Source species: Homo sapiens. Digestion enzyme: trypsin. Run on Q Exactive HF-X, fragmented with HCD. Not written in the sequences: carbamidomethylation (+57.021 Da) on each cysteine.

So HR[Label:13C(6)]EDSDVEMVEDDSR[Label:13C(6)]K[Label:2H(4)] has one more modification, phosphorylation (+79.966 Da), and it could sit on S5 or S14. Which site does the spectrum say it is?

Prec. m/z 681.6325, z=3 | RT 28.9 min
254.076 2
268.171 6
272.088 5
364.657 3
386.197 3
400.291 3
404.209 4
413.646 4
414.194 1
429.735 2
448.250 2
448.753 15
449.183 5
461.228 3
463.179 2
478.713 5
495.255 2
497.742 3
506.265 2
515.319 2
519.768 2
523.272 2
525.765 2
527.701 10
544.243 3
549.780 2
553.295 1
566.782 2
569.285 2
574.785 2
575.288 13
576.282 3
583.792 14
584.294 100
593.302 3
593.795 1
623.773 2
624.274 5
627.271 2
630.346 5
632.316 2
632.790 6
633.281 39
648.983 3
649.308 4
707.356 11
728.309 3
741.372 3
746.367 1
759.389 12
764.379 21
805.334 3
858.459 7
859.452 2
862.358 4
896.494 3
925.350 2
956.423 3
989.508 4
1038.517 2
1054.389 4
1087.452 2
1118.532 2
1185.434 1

Judged by b8 2+ at 527.701, y6 at 759.389 and y7 at 858.459, the fit is to S5 and not to S14. The modification is assigned to S5: HR[Label:13C(6)]EDS[Phospho]DVEMVEDDSR[Label:13C(6)]K[Label:2H(4)].

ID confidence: confident
Peak labels: 364.657 b6-H3PO4 2+; 400.291 y3; 413.646 b6 2+; 414.194 b7-H3PO4 2+; 429.735 y7 2+; 463.179 b7 2+; 478.713 b8-H3PO4 2+; 495.255 y8 2+; 515.319 y4; 527.701 b8 2+; 630.346 y5; 648.983 precursor-H3PO4 3+; 728.309 b6-H3PO4; 741.372 y6-H2O; 759.389 y6; 858.459 y7; 925.350 b7; 956.423 b8-H3PO4; 989.508 y8; 1054.389 b8; 1087.452 b9-H3PO4; 1118.532 y9; 1185.434 b9